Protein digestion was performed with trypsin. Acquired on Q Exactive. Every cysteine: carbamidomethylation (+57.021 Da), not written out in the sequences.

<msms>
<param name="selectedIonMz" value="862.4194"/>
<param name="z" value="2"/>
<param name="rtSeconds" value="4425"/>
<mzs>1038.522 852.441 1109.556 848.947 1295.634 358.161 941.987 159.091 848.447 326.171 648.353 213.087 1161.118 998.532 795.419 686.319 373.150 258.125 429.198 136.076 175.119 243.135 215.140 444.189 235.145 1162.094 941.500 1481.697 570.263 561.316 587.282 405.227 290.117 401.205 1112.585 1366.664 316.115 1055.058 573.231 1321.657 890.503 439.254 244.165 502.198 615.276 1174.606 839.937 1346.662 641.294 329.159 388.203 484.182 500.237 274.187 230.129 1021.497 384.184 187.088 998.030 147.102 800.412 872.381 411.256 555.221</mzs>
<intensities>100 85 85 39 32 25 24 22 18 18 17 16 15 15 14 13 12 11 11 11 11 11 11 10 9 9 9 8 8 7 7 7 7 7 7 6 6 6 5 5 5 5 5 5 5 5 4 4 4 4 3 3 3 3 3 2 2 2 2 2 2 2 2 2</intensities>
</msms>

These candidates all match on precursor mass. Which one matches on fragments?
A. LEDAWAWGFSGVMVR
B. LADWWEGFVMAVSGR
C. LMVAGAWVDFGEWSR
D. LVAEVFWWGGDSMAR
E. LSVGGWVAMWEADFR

LEDAWAWGFSGVMVR, labeled A. Count of matched b and y ions: 17 for A, 1 for B, 1 for C, 1 for D and 1 for E.

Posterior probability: 99%
Annotated peaks: {"175.12": "y1", "274.19": "y2", "405.23": "y3", "561.32": "y5", "648.35": "y6", "795.42": "y7", "852.44": "y8", "1038.52": "y9", "1109.56": "y10", "1295.63": "y11", "1366.66": "y12", "1481.70": "y13", "243.14": "b2", "358.16": "b3", "429.20": "b4", "615.28": "b5", "686.32": "b6", "388.20": "y3-NH3", "1021.50": "y9-NH3", "215.14": "a2", "401.21": "a4", "587.28": "a5", "230.13": "int(AW-CO)", "258.13": "int(AW)", "316.12": "int(EDA)", "329.16": "int(AWA)", "373.15": "int(DAW)", "444.19": "int(DAWA)", "159.09": "imm(W)"}